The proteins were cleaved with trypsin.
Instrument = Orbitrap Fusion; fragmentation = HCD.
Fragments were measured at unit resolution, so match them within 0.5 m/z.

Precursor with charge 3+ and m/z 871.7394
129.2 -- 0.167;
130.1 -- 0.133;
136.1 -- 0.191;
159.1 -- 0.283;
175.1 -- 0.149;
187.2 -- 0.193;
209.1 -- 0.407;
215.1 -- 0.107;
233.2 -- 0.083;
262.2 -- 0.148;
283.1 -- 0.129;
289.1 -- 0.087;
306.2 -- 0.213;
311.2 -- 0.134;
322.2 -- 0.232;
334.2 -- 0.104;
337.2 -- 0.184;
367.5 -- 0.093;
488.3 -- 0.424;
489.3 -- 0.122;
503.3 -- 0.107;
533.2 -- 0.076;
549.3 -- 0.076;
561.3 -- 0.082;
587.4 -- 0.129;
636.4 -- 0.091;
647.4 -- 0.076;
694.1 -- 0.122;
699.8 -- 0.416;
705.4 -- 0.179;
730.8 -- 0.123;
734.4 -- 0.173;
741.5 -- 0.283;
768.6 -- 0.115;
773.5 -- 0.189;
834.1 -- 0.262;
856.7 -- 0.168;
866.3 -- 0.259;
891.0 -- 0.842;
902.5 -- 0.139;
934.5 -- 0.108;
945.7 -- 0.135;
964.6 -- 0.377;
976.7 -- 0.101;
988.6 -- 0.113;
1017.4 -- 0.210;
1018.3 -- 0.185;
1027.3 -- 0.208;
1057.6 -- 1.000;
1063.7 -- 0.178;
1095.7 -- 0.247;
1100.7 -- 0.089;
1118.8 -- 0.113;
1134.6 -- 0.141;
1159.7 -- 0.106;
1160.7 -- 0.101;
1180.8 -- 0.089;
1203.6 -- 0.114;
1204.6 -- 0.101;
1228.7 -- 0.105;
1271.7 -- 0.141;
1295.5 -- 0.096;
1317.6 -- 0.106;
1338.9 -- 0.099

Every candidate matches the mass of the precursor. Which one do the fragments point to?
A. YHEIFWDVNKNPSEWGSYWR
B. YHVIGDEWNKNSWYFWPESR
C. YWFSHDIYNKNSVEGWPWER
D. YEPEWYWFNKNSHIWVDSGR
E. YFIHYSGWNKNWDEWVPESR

Option E, YFIHYSGWNKNWDEWVPESR. Matched b and y ions by option: 7 for A, 6 for B, 5 for C, 5 for D and 17 for E.

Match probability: 0.99
Fragment matches: 136.1 (imm Y); 159.1 (imm W); 175.1 (y1); 262.2 (y2); 283.1 (a2); 311.2 (b2); 488.3 (y4); 489.3 (y4 iso1); 561.3 (b4); 587.4 (y5); 768.6 (y18³⁺); 773.5 (y6); 856.7 (b13²⁺); 902.5 (y7); 945.7 (y15²⁺); 1017.4 (y8); 1027.3 (y16²⁺); 1063.7 (b16²⁺); 1095.7 (y17²⁺); 1203.6 (y9); 1204.6 (y9 iso1); 1317.6 (y10)